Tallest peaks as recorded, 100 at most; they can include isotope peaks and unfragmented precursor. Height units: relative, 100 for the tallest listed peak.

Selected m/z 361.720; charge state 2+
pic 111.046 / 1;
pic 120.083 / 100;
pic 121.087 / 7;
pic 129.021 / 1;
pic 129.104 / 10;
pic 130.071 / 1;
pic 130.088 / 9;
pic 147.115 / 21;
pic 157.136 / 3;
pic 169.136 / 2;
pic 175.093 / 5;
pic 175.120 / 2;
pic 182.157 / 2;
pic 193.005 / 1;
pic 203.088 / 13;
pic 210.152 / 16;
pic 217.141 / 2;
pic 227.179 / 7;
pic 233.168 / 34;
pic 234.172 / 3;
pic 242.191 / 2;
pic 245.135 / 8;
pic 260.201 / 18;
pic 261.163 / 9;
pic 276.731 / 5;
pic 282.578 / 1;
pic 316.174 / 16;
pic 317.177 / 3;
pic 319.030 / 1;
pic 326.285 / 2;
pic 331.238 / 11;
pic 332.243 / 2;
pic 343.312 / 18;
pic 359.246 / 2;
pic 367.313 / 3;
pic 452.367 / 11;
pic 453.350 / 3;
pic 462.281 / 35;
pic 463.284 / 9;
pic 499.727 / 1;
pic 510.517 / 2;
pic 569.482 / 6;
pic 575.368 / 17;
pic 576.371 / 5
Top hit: FLMAIK
Confidence: probable, 95%
Elemental formula: C35H59N7O7S
Share of listed intensity explained: 79%
Order not fixed by the main ion series: none
Matched peaks: 120.083: immonium F; 121.087: immonium F 13C; 129.104: y1-H2O; 130.088: y1-NH3; 147.115: y1; 175.093: MA-CO internal; 203.088: MA internal; 217.141: LM-CO internal; 233.168: a2; 234.172: a2 13C; 242.191: y2-H2O; 245.135: LM internal; 260.201: y2; 261.163: b2; 316.174: LMA internal; 317.177: LMA internal 13C; 331.238: y3; 332.243: y3 13C; 462.281: y4; 463.284: y4 13C; 575.368: y5; 576.371: y5 13C

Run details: Sample source (organism): Homo sapiens. enzyme=trypsin. Fragmentation by HCD.